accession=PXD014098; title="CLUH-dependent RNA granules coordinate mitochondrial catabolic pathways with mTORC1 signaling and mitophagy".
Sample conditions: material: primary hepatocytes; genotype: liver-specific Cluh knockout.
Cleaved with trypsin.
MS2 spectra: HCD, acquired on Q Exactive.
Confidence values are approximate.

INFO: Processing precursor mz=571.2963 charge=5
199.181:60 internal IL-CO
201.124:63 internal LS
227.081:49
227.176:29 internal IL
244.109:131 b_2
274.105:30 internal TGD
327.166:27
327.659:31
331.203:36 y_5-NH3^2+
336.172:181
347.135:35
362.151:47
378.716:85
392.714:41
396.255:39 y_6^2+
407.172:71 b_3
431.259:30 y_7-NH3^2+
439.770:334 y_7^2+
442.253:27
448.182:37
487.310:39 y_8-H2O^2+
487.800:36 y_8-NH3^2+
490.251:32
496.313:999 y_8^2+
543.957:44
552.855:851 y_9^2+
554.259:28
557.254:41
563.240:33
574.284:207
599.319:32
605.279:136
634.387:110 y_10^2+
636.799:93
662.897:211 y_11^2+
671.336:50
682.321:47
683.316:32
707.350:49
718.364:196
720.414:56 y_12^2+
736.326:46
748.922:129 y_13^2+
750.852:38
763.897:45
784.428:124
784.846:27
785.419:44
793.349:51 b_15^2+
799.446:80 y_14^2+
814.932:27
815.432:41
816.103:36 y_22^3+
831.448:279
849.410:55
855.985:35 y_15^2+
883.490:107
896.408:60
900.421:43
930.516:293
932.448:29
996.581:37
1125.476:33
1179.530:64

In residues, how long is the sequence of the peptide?
Length: 25 residues.

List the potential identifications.
WGYPGEEHSVLTGDGYILSIHRIPR
How sure: very high
Probable second peptide in the scan: TKTENPLVLIDEVDK [z=3] - 490.251 y_4 | 574.284 b_5 | 605.279 y_5 | 671.336 b_6 | 718.364 y_6 | 831.448 y_7 | 883.490 b_8 | 930.516 y_8 | 996.581 b_9